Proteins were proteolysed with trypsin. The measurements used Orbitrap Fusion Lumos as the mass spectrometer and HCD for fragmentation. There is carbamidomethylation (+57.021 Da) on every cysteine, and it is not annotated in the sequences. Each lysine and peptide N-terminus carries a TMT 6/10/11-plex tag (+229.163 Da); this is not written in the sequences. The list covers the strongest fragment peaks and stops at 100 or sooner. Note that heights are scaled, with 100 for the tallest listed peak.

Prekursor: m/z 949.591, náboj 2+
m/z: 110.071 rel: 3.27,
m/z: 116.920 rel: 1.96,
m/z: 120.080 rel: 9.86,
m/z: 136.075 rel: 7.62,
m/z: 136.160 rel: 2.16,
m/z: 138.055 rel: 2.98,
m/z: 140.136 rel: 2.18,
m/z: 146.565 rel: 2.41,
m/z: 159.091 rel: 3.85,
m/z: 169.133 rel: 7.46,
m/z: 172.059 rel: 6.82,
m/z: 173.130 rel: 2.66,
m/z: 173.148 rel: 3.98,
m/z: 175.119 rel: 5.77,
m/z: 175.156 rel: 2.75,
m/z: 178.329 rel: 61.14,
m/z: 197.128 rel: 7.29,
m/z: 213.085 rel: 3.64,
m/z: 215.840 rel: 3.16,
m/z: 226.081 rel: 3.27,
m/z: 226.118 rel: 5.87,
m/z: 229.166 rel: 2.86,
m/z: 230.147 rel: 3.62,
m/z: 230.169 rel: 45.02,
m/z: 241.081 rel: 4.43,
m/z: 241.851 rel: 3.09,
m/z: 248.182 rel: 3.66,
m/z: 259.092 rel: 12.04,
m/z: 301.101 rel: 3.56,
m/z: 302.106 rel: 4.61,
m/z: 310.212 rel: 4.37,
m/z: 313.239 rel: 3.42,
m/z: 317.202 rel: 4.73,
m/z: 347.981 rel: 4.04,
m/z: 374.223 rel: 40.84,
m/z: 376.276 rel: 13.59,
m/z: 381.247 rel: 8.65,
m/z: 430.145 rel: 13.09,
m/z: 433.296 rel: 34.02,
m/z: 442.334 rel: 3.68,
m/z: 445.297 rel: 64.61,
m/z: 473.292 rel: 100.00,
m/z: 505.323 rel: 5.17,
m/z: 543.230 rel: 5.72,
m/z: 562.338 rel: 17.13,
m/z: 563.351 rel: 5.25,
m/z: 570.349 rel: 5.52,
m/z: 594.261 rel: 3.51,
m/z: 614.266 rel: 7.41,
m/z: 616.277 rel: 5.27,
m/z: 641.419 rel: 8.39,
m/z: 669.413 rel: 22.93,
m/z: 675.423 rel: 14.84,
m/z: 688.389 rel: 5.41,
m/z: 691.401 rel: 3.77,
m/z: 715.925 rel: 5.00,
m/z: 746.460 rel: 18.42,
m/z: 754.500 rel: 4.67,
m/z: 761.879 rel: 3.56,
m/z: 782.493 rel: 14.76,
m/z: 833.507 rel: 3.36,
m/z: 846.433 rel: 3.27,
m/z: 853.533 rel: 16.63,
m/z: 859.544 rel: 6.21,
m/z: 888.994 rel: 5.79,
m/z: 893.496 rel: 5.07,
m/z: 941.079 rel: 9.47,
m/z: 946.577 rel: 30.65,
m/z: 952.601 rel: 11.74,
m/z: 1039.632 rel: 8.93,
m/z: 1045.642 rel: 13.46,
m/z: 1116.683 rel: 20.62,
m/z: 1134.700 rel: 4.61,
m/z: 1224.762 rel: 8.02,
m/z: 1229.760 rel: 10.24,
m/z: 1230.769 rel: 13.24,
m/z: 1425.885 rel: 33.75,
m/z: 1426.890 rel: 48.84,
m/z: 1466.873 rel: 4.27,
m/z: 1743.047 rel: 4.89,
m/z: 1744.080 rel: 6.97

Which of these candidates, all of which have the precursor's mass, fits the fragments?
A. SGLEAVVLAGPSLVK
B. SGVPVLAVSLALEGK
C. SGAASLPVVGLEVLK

It is B, SGVPVLAVSLALEGK. b and y ions matched to peaks: 3 for A, 20 for B and 3 for C.

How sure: 0.99
Marked peaks:
376.276 y1
433.296 y2
562.338 y3
675.423 y4
746.460 y5
859.544 y6
946.577 y7
1045.642 y8
1116.683 y9
1229.760 y10
1425.885 y12
317.202 b1
374.223 b2
473.292 b3
570.349 b4
669.413 b5
782.493 b6
853.533 b7
952.601 b8
1039.632 b9
1134.700 b10-H2O
445.297 a3
641.419 a5
754.500 a6
941.079 prec-NH3 2+
169.133 int VP-CO
197.128 int VP
310.212 int PVL
381.247 int PVLA
230.169 tag ion
1230.769 y10 13C
1426.890 y12 13C